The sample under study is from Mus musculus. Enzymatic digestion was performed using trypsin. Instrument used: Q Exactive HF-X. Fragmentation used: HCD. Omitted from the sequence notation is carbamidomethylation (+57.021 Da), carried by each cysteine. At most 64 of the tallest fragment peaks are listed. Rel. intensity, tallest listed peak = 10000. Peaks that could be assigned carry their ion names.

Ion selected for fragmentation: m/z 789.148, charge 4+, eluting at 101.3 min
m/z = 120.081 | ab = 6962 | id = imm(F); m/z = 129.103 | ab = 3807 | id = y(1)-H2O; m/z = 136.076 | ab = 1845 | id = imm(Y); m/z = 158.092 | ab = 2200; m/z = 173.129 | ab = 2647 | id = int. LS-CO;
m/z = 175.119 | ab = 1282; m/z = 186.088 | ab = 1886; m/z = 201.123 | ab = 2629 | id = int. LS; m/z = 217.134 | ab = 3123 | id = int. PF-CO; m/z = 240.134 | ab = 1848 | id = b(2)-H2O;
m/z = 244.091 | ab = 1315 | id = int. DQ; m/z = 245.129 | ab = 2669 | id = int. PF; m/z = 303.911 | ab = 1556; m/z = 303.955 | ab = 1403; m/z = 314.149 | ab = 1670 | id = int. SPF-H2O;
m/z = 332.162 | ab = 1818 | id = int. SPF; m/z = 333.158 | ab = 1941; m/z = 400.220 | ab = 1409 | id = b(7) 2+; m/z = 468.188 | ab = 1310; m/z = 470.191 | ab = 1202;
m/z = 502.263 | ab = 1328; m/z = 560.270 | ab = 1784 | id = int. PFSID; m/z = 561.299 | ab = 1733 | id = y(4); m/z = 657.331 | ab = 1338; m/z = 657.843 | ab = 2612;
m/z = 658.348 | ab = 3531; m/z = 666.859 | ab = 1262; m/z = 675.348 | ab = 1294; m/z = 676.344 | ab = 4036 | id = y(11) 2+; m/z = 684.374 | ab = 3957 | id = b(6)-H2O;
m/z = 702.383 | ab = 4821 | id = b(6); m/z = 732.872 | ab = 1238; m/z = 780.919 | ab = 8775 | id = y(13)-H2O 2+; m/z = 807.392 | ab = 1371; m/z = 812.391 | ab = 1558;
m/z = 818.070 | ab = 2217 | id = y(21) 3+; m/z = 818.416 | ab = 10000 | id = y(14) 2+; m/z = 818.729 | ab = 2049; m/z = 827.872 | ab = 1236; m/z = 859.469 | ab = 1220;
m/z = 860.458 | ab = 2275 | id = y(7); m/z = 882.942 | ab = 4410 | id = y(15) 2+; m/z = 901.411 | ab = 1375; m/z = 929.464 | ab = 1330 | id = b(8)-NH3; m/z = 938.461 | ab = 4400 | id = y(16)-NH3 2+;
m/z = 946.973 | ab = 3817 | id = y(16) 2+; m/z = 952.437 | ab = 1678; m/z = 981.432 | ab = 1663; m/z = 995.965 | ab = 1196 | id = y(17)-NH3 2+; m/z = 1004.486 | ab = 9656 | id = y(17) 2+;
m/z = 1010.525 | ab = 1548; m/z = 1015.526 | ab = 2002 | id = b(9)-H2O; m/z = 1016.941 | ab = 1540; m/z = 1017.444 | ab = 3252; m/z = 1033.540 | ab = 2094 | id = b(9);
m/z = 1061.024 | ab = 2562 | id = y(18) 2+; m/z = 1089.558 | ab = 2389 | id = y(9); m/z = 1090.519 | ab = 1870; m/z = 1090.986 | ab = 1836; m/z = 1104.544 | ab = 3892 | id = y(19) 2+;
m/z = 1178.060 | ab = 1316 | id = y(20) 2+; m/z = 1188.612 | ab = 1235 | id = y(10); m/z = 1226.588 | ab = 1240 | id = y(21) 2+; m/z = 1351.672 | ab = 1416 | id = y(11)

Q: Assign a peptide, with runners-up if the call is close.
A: EKLSPFPFSIDQEGNIYVTQALDREEK (very strong)

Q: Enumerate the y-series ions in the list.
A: y4, y7, y9, y10, y11, y14, y15, y16, y17, y18, y19, y20 and y21.